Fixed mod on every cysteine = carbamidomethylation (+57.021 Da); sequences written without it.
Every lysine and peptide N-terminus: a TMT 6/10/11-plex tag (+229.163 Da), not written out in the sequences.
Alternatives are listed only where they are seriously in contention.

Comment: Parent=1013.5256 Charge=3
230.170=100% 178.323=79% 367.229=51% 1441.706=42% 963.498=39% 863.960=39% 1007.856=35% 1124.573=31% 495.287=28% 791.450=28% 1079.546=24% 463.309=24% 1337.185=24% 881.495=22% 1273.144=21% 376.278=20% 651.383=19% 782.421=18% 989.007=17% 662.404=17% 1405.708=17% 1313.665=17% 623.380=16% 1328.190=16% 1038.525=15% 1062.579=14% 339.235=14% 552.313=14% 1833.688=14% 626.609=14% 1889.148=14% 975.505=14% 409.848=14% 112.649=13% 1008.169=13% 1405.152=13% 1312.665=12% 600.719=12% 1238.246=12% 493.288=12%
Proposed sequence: HQGVMVGMGQKDSYVGDEAQSK, near certain, 99%
Monoisotopic mass: 3037.5570 Da
Precursor mass error: -0.7 ppm
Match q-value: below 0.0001
Precursor neutral mass: 3037.555 Da
Matched peaks:
cleaved tag: 230.170
b1: 367.229
y7: 963.498
b12²⁺: 863.960
precursor-NH3³⁺: 1007.856
b17²⁺: 1124.573
b2: 495.287
y5: 791.450
y16²⁺: 1079.546
y2: 463.309
b6: 881.495
y1: 376.278
b4: 651.383
b5: 782.421
b14²⁺: 989.007
y4: 662.404
y10 iso1: 1313.665
a4: 623.380
b15²⁺: 1038.525
y8: 1062.579
a1: 339.235
b3: 552.313
y10: 1312.665

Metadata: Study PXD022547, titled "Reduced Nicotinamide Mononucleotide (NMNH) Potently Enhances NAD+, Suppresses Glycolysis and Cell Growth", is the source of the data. This one is from Homo sapiens. Conditions of this sample: material: cultured cells. Enzyme: trypsin. Mass spectrometer: Orbitrap Fusion Lumos. Fragmentation method: HCD.